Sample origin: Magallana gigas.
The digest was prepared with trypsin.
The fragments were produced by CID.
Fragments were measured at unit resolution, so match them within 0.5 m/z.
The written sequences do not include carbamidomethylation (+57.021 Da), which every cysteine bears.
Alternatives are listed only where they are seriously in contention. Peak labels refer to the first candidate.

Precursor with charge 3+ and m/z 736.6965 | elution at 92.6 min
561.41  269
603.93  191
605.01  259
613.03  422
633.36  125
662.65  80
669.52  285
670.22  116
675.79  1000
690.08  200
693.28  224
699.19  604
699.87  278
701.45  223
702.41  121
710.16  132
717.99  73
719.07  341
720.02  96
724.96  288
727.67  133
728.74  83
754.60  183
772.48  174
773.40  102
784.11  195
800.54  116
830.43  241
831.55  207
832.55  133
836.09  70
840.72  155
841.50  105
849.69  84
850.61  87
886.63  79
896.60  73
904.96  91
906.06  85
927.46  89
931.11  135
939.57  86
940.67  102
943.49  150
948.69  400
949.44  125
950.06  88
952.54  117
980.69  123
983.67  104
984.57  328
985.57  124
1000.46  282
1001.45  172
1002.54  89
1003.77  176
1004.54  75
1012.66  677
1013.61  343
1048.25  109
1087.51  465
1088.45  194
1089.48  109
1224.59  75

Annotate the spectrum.
561.41 b11^2+, 603.93 y10-H2O^2+ or y15^3+, 605.01 b12^2+, 613.03 y10^2+, 633.36 b13^2+, 662.65 y11^2+, 675.79 y18^3+, 690.08 b14^2+, 699.19 y19^3+, 701.45 y5, 702.41 y5 isotope, 719.07 y12^2+, 754.60 b15^2+, 772.48 b8, 773.40 b8 isotope, 830.43 y6, 836.09 b16^2+, 840.72 y14^2+, 886.63 b17^2+, 904.96 y15^2+, 943.49 y7, 948.69 y16^2+, 984.57 b10, 985.57 b10 isotope, 1000.46 y8, 1001.45 y8 isotope, 1012.66 y18^2+, 1048.25 y19^2+, 1087.51 y9, 1088.45 y9 isotope, 1224.59 y10

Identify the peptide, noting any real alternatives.
IAGASEKDIVHSGLEYTMMR [almost certain]

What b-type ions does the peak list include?
b8, b10, b11, b12, b13, b14, b15, b16 and b17.